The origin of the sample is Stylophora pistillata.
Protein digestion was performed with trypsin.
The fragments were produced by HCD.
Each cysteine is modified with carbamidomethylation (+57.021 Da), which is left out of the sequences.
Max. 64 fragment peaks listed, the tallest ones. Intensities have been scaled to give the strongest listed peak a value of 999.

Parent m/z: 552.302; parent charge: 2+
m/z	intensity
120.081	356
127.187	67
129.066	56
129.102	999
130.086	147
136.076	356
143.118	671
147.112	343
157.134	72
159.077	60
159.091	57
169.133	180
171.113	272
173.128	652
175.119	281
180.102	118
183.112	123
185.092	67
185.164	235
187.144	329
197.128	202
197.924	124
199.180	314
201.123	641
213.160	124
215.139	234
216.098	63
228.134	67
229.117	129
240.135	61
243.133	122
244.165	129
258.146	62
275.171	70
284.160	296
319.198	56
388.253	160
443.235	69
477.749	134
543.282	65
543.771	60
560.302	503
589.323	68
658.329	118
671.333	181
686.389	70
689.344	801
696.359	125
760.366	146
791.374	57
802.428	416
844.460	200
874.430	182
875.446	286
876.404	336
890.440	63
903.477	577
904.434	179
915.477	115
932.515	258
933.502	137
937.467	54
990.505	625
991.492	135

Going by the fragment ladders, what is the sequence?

Neutral precursor mass: 1102.589 Da, from m/z 552.302 at charge 2+.

Series: y; read from: C-terminus; start: water plus a proton (19.018):
y1 147.112: +128.094 = K
y2 275.171: +128.059 = Q
y3 388.253: +113.082 = L/I
y5 560.302: +172.049 = perhaps D + G (order unknown)
y6 689.344: +129.042 = E
y7 802.428: +113.084 = L/I
y8 903.477: +101.049 = T
y9 990.505: +87.028 = S
From the final y ion to the whole peptide (MH+): 113.09 = L/I

The steps fix LSTLE<gap 172.049>LQK, where a mass stands for residues that they leave open. L = Leu or Ile.

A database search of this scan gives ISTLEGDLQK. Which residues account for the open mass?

GD weighs 172.048, for the gap of 172.049.
Peptide mass: 1102.587 Da (calculated).

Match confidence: confident, 99%
Assigned peaks:
129.102: y1-H2O
130.086: y1-NH3
147.112: y1
173.128: a2
183.112: b2-H2O
187.144: int(TL-CO)
197.128: int(TL-H2O)
201.123: b2
215.139: int(TL)
229.117: int(DL)
243.133: int(LE)
258.146: y2-NH3
275.171: y2
284.160: b3-H2O
388.253: y3
443.235: y8-H2O²⁺
543.282: y5-NH3
560.302: y5
671.333: y6-H2O
689.344: y6
802.428: y7
903.477: y8
990.505: y9